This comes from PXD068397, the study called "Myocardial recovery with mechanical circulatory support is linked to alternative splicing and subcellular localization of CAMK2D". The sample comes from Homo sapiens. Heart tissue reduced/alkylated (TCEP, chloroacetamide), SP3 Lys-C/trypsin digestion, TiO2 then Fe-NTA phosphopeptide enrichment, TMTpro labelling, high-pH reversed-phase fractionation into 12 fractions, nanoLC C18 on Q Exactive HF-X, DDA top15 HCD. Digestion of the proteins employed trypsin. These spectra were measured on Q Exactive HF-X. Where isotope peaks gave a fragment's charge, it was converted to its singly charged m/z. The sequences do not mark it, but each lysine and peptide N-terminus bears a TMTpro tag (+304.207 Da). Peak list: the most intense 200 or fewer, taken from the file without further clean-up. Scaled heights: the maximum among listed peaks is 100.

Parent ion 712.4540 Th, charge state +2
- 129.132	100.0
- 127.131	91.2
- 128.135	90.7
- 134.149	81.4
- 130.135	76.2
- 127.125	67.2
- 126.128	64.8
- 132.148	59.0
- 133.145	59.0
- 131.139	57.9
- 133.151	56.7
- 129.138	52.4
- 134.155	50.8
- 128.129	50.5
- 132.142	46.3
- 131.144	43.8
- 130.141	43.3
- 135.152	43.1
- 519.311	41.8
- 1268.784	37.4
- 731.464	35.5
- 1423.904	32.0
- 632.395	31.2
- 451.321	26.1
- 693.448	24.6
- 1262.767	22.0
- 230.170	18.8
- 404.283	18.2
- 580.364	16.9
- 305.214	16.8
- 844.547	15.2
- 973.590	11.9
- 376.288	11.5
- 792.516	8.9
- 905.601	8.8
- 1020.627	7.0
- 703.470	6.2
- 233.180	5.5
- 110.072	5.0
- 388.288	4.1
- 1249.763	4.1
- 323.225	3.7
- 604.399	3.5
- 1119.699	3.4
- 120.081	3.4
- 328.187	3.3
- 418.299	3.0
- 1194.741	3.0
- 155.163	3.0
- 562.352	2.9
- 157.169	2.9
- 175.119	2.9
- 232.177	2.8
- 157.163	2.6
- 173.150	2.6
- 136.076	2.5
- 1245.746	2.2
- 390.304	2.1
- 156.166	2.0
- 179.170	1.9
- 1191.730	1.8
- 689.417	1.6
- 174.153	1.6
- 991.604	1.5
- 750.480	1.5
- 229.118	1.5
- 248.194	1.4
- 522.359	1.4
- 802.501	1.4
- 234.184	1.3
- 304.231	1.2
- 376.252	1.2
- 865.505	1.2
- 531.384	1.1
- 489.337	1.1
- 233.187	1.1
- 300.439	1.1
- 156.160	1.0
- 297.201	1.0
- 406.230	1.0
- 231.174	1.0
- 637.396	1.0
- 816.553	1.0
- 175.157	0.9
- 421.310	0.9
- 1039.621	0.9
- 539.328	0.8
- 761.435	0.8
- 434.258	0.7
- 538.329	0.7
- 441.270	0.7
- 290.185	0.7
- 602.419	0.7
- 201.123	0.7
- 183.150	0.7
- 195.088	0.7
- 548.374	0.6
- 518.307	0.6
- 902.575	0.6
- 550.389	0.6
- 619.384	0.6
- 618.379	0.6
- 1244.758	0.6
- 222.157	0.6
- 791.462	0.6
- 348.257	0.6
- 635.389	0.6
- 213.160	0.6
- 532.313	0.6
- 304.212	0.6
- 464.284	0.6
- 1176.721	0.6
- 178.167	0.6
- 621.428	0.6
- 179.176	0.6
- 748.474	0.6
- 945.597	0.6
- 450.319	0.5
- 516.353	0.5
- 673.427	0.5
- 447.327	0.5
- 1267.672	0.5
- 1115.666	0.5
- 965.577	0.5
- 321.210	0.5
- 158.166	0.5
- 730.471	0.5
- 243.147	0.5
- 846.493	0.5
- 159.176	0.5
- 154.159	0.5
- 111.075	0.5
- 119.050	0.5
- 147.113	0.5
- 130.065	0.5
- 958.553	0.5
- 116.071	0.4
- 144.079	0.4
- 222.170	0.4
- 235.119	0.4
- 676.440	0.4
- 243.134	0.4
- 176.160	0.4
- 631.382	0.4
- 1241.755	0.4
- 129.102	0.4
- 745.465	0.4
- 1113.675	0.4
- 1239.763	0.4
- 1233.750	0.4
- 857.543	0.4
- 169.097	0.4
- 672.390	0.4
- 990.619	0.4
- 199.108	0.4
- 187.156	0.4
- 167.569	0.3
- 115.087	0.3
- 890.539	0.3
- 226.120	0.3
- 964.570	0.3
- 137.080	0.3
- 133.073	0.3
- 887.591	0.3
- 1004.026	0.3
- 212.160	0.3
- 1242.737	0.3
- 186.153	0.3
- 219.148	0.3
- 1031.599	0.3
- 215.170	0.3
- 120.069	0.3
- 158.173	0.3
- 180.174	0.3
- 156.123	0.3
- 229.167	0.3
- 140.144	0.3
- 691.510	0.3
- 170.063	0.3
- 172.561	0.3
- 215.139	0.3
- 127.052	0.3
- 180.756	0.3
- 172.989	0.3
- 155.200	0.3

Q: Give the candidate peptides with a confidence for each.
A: VDLVLEK
Confidence: confident
Alternatives: none in contention

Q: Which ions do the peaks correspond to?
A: 129.132 is reporter ion, 127.131 is reporter ion, 128.135 is reporter ion, 134.149 is reporter ion, 130.135 is reporter ion, 127.125 is reporter ion, 126.128 is reporter ion, 132.148 is reporter ion, 133.145 is reporter ion, 131.139 is reporter ion, 133.151 is reporter ion, 129.138 is reporter ion, 134.155 is reporter ion, 128.129 is reporter ion, 132.142 is reporter ion, 131.144 is reporter ion, 130.141 is reporter ion, 135.152 is reporter ion, 519.311 is b2, 731.464 is b4, 1423.904 is p, 632.395 is b3, 451.321 is y1, 693.448 is y3, 404.283 is b1, 580.364 is y2, 305.214 is intact tag, 844.547 is b5, 973.590 is b6, 376.288 is a1, 792.516 is y4, 905.601 is y5, 1020.627 is y6, 703.470 is a4, 604.399 is a3, 328.187 is internal-DLV, 562.352 is y2-H2O, 229.118 is internal-DL, 816.553 is a5, 441.270 is internal-DLVL, 201.123 is internal-DL-CO, 213.160 is internal-LV, 945.597 is a6, 243.134 is internal-LE, 887.591 is y5-H2O, 215.139 is internal-LE-CO

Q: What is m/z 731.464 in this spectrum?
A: m/z 731.464 is b4: the first 4 residues (VDLV), charge 1+.

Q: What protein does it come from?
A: Ganglioside GM2 activator (GM2A, P17900), residues 82 to 88.

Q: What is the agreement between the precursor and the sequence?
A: The error is -0.6 ppm relative to the theoretical m/z of 712.4544.

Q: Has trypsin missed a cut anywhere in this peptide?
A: The peptide contains none.